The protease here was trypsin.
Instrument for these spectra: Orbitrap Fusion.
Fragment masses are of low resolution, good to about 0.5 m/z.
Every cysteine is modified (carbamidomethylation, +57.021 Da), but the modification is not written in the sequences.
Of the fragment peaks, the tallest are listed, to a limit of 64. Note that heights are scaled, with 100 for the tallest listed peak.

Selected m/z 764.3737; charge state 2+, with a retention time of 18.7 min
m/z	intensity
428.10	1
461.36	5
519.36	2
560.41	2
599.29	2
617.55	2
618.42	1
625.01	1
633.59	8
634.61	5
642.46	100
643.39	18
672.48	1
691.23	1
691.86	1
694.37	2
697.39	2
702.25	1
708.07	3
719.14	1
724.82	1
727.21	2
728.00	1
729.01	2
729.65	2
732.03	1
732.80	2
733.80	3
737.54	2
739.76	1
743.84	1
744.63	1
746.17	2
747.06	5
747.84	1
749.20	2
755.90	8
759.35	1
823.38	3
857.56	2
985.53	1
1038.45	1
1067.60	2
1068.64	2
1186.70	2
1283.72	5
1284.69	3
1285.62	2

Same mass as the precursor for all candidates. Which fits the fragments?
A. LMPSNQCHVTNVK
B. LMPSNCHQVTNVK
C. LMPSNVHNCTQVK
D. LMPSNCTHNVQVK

A; LMPSNQCHVTNVK.

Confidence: 0.99
Assignments: y11^2+ (642.46); y4 (461.36); y11 (1283.72); y11 isotope (1284.69); y12^2+ (708.07)